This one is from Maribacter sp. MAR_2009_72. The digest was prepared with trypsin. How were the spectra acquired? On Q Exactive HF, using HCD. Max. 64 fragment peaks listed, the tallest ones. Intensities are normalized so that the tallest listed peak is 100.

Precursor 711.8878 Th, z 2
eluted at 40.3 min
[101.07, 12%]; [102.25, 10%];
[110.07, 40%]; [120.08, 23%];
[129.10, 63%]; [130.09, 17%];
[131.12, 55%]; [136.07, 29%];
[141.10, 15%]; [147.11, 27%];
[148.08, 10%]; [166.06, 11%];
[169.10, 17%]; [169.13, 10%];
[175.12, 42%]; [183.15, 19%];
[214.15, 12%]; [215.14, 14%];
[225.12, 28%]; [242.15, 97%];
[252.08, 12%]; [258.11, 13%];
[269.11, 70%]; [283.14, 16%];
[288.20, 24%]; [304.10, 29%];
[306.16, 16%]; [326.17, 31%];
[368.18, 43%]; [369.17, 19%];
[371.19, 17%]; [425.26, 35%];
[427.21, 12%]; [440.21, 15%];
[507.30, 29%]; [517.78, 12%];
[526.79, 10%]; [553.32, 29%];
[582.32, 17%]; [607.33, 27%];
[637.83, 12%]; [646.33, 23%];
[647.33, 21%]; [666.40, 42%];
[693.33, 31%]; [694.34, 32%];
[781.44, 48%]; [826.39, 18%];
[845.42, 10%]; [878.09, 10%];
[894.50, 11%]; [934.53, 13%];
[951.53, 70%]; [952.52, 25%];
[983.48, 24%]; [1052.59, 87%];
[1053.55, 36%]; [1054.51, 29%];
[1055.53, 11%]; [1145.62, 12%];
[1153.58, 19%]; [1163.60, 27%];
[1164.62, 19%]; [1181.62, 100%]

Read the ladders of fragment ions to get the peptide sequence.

With a charge of 2+, the precursor at m/z 711.8878 amounts to 1421.761 Da as a neutral molecule.

y ladder from the C-terminus, baseline water + proton = 19.018:
y1 175.12: +156.10 = R
y2 288.20: +113.08 = L/I
y3 425.26: +137.06 = H
y4 553.32: +128.06 = Q
y5 666.40: +113.08 = L/I
y6 781.44: +115.04 = D
y8 951.53: +170.09 = maybe A + V, or G + L/I; order not shown
y9 1052.59: +101.06 = T
y10 1181.62: +129.03 = E
The whole peptide (MH+) lies 241.15 above the last y ion, matching maybe L/I + Q; order not shown

Stepping through the b ions from the N-terminus, beginning from a proton (1.007):
b2 242.15: +241.14 = maybe L/I + Q; order not shown
b3 371.19: +129.04 = E

These singly charged ions give only part of the sequence: {241.14}ET{170.09}DLQHLR. I and L are not distinguished.

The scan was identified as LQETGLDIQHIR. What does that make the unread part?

Gap 241.14 -> LQ (241.143)
Gap 170.09 -> GL (170.106)
Peptide mass: 1421.763 Da (calculated).

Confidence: confident
Explained peaks:
* 175.12 = y1
* 288.20 = y2
* 425.26 = y3
* 553.32 = y4
* 666.40 = y5
* 781.44 = y6
* 894.50 = y7
* 951.53 = y8
* 1052.59 = y9
* 526.79 = y9++
* 1181.62 = y10
* 242.15 = b2
* 371.19 = b3
* 934.53 = y8-NH3
* 517.78 = y9-H2O++
* 1163.60 = y10-H2O
* 1164.62 = y10-NH3
* 582.32 = y10-H2O++
* 646.33 = y11-H2O++
* 225.12 = b2-NH3
* 214.15 = a2
* 258.11 = internal-QE
* 101.07 = Q immonium
* 110.07 = H immonium